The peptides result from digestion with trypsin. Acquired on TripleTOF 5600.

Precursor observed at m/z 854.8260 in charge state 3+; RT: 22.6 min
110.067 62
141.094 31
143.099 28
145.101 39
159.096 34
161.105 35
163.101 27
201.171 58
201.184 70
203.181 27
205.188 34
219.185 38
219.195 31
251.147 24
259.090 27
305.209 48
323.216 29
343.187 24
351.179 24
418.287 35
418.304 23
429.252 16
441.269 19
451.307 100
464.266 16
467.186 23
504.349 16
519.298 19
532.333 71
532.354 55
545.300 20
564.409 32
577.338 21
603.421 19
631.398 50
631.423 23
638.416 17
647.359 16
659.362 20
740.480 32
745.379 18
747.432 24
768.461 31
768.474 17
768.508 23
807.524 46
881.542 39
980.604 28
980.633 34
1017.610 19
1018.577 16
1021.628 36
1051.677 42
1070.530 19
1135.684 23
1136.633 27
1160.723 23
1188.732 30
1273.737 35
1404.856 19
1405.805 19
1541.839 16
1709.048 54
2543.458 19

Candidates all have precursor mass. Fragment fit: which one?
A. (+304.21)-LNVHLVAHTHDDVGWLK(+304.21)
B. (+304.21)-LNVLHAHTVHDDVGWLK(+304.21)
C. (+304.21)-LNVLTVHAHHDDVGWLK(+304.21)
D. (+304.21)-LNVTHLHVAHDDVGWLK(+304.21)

A, i.e. (+304.21)-LNVHLVAHTHDDVGWLK(+304.21).

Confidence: almost certain
Peak annotations:
| m/z | ion |
|---|---|
| 159.10 | imm W |
| 351.18 | internal-NVH |
| 418.30 | b(1) |
| 464.27 | internal-NVHL |
| 504.35 | a(2) |
| 532.33 | b(2) |
| 564.41 | y(2) |
| 603.42 | a(3) |
| 631.40 | b(3) |
| 740.48 | a(4) |
| 768.46 | b(4) |
| 807.52 | y(4) |
| 881.54 | b(5) |
| 980.63 | b(6) |
| 1051.68 | b(7) |
| 1136.63 | y(7) |
| 1160.72 | a(8) |
| 1188.73 | b(8) |
| 1541.84 | b(11) |